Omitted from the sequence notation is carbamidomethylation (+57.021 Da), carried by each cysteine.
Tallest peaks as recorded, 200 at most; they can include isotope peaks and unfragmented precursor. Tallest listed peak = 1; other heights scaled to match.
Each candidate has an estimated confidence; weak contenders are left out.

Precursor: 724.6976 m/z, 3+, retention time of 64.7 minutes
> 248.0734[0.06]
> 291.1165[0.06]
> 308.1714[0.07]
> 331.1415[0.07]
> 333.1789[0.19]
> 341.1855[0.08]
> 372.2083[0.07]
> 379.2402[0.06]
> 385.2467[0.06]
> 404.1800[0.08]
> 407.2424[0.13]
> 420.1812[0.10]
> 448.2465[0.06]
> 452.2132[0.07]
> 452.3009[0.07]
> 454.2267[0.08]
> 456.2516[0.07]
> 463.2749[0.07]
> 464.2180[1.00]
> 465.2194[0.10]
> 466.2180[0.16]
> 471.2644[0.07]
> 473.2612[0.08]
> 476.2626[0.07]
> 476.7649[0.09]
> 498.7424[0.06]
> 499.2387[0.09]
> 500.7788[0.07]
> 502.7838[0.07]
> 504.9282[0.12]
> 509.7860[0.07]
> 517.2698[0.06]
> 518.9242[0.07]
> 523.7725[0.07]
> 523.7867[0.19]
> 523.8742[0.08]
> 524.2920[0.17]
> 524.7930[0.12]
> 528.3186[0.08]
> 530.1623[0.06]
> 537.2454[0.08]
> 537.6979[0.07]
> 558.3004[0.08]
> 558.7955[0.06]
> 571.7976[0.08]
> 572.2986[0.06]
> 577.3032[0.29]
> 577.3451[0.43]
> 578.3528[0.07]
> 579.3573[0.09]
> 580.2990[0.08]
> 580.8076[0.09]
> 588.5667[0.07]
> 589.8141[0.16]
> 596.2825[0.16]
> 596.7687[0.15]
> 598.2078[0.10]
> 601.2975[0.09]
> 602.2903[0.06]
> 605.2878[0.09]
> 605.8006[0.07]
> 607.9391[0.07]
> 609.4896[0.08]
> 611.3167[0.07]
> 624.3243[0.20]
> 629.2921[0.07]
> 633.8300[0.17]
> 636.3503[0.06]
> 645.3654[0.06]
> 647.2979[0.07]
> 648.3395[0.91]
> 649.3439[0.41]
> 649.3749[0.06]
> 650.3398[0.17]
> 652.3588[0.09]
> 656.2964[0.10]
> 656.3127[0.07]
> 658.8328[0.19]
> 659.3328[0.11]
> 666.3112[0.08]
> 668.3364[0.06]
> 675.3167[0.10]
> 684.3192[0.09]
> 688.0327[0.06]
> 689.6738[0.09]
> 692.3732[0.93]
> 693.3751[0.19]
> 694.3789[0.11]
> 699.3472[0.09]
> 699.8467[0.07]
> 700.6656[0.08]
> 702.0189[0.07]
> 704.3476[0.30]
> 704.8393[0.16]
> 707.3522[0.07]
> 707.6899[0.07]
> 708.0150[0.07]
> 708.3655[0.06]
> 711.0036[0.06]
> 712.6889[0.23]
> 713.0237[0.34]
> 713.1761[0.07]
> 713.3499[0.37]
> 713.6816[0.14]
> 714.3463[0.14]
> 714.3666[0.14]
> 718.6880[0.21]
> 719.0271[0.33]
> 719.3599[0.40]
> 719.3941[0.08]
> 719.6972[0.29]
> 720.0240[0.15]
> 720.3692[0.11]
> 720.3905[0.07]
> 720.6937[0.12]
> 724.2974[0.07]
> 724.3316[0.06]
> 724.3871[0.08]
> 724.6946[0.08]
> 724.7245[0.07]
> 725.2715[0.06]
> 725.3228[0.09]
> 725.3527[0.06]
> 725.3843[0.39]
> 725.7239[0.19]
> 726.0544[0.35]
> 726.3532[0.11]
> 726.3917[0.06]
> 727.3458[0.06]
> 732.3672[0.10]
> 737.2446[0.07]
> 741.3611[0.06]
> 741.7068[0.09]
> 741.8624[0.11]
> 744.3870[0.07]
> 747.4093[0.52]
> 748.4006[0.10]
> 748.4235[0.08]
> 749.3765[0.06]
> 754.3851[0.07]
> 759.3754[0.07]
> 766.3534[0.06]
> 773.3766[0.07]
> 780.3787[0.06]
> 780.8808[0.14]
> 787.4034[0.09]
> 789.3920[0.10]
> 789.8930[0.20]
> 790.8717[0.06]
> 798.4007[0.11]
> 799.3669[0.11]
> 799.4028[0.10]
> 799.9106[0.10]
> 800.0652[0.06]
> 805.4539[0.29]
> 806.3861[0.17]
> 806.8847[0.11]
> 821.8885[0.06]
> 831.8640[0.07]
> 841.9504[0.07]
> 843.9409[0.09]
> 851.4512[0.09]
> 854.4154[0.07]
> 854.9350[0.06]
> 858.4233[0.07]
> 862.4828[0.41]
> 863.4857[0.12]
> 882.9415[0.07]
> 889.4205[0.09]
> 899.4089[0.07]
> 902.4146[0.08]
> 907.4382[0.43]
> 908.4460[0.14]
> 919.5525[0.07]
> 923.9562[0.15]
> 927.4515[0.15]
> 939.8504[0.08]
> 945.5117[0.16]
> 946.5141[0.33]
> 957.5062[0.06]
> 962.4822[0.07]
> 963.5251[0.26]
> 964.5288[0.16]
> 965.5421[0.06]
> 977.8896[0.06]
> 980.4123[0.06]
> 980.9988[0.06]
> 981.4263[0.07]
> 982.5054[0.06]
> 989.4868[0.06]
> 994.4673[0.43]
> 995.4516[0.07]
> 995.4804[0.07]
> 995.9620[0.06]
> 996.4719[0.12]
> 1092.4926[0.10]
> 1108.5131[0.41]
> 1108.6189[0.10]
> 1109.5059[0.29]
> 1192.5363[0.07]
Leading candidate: GHIVGIDLGTTNSCVAIMEGK 99%
Mods: only the fixed ones | Elemental formula: C91H154N26O31S2 | Monoisotopic mass: 2171.0715 Da | Intensity explained: 48% | Cleavages seen: 15 of 20 | Observed mass: 2171.071 Da | Order taken from the database: G1-I3, G5-I6, E19-K21
Matched peaks: 308.1714 b3+, 331.1415 internal-CVA, 333.1789 y3+, 404.1800 internal-TTNS, 407.2424 b4+, 454.2267 y8++, 464.2180 y4+, 465.2194 y4+ iso1, 473.2612 b10-H2O++, 523.7867 b11-H2O++, 524.2920 b11-H2O++ iso1, 524.7930 b11-H2O++ iso2, 577.3032 y5+, 577.3451 b6+, 578.3528 b6+ iso1, 580.8076 b12-H2O++, 589.8141 b12++, 596.2825 y11-H2O++, 596.7687 y11-NH3++, 605.2878 y11++, 624.3243 b13-H2O++, 647.2979 y12-NH3++, 648.3395 y6+, 649.3439 y6+ iso1, 675.3167 y13-H2O++, 684.3192 y13++, 692.3732 b7+, 693.3751 b7+ iso1, 694.3789 b7+ iso2, 704.3476 b14-H2O++, 704.8393 b14-NH3++, 718.6880 precursor-H2O+++, 719.0271 precursor-NH3+++, 719.3599 precursor-NH3+++ iso1, 719.6972 precursor-NH3+++ iso2, 724.6946 precursor+++, 747.4093 y7+, 789.3920 b16-H2O++, 789.8930 b16-NH3++, 798.4007 b16++, 805.4539 b8+, 854.9350 b17++, 862.4828 b9+, 863.4857 b9+ iso1, 889.4205 y8-H2O+, 907.4382 y8+, 908.4460 y8+ iso1, 923.9562 y18-H2O++, 945.5117 b10-H2O+, 963.5251 b10+, 964.5288 b10+ iso1, 980.9988 y19-NH3++, 994.4673 y9+, 1108.5131 y10+, 1192.5363 y11-NH3+

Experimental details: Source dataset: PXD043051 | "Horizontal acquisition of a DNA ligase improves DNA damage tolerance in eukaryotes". This sample is of Adineta vaga origin. Sample conditions: material: whole animal soluble protein extract. The sample was digested using trypsin. Measured on timsTOF Pro.